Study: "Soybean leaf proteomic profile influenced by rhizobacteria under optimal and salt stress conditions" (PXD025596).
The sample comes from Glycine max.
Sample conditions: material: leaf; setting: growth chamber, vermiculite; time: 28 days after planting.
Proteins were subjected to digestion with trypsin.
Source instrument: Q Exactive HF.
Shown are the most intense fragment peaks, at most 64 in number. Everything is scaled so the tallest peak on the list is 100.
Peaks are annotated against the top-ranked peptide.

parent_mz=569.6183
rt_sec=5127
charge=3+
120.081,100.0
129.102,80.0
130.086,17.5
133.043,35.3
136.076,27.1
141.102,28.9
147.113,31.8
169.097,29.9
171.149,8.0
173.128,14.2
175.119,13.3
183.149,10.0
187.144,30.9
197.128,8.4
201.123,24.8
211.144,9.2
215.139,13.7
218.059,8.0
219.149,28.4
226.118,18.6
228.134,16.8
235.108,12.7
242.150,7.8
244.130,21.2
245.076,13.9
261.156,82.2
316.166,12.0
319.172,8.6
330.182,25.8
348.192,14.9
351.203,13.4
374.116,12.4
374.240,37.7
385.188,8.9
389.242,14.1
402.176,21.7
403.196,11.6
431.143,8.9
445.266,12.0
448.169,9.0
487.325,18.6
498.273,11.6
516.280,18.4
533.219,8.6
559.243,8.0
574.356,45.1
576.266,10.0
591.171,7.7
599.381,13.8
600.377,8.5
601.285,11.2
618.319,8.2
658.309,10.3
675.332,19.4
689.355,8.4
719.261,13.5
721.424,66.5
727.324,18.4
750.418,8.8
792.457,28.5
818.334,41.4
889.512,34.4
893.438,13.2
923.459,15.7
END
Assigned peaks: 147.113 y1+; 261.156 y2+; 374.240 y3+; 487.325 y4+; 574.356 y5+; 721.424 y6+; 792.457 y7+; 889.512 y8+; 445.266 y8++; 601.285 b5+; 658.309 b6+; 818.334 b7+; 129.102 y1-H2O+; 130.086 y1-NH3+; 244.130 y2-NH3+; 211.144 b2-NH3+; 141.102 internal PA-CO; 169.097 internal PA; 173.128 internal SL-CO; 201.123 internal SL; 218.059 internal GC[+57.0215]; 228.134 internal IN; 235.108 internal FS; 245.076 internal DE; 316.166 internal PAF; 330.182 internal FSL-H2O; 348.192 internal FSL; 403.196 internal PAFS; 431.143 internal DEEG; 516.280 internal PAFSL; 120.081 immonium F; 133.043 immonium C(cam)
Likeliest peptide: VKDEEGC[+57.0215]PAFSLINK
P(correct): 0.99
Alternatives: none found
Molecular formula: C74H119N19O25S | Calculated mass: 1705.8345 Da | Precursor error: -0.8 ppm | Bonds covered: 10 of 14 | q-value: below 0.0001 | Order not fixed by the main ion series: V1-E5